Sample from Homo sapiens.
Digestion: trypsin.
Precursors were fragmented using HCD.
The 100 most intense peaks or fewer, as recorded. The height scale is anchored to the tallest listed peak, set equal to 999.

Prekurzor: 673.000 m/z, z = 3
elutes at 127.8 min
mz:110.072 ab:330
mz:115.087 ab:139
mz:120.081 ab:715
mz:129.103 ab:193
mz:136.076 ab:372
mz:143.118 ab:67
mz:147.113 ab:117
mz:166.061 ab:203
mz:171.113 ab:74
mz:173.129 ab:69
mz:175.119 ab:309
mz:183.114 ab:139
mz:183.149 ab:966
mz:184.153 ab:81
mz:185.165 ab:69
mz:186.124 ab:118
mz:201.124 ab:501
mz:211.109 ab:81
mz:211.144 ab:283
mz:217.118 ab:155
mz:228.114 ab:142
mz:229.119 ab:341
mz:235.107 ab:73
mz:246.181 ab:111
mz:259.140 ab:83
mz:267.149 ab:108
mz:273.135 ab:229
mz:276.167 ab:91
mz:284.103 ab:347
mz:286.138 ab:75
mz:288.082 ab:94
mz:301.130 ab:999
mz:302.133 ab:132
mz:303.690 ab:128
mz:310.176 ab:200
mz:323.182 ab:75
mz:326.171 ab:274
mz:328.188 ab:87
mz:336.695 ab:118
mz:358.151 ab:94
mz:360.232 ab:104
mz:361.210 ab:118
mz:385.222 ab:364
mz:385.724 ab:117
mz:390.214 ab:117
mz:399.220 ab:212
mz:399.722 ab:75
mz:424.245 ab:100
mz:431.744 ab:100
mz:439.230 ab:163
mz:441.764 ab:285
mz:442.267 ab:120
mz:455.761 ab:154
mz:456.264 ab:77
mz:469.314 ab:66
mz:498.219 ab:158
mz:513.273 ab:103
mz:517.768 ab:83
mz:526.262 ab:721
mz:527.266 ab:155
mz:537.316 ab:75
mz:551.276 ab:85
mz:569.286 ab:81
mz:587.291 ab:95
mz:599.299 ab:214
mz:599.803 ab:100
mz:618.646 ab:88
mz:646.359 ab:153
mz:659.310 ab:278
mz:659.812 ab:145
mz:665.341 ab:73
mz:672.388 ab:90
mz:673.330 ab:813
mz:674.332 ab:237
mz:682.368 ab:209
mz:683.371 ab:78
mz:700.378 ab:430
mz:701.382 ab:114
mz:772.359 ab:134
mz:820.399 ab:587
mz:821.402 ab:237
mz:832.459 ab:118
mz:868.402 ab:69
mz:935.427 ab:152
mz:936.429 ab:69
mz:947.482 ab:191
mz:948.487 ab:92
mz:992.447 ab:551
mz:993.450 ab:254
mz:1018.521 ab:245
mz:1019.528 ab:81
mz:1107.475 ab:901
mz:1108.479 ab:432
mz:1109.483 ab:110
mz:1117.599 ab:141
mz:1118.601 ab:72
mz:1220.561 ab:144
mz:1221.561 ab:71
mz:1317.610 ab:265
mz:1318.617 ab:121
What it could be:
  YHGKTIPIDGDFFSYTR [99%]
Modified residues: none
Explained intensity: 68%
Bonds covered: 14 of 16
Protein match: Aldehyde dehydrogenase, mitochondrial (ALDH2, P05091)
Location: 156-172
Order taken from the database: K4-T5
Fragment annotation: 110.072 Imm-H | 120.081 Imm-F | 136.076 Imm-Y | 175.119 y1 | 183.149 int IP-CO | 184.153 int IP-CO M+1 | 186.124 int GK | 201.124 int ID-CO | 211.144 int IP | 229.119 int ID | 235.107 int FS | 259.140 y2-NH3 | 273.135 a2 | 276.167 y2 | 286.138 int IDG | 288.082 int DGD | 301.130 b2 | 302.133 b2 M+1 | 323.182 int HGK | 326.171 int PID | 358.151 b3 | 390.214 b7-H2O 2+ | 399.220 b7 2+ | 399.722 b7 2+ M+1 | 439.230 y3 | 455.761 b8 2+ | 456.264 b8 2+ M+1 | 498.219 int PIDGD | 513.273 b9 2+ | 526.262 y4 | 527.266 y4 M+1 | 569.286 b5-H2O | 587.291 b5 | 599.299 b11 2+ | 599.803 b11 2+ M+1 | 618.646 y16 3+ | 659.310 y11 2+ | 659.812 y11 2+ M+1 | 672.388 a6 | 682.368 b6-H2O | 683.371 b6-H2O M+1 | 700.378 b6 | 701.382 b6 M+1 | 820.399 y6 | 821.402 y6 M+1 | 935.427 y7 | 936.429 y7 M+1 | 992.447 y8 | 993.450 y8 M+1 | 1107.475 y9 | 1108.479 y9 M+1 | 1109.483 y9 M+2 | 1220.561 y10 | 1221.561 y10 M+1 | 1317.610 y11 | 1318.617 y11 M+1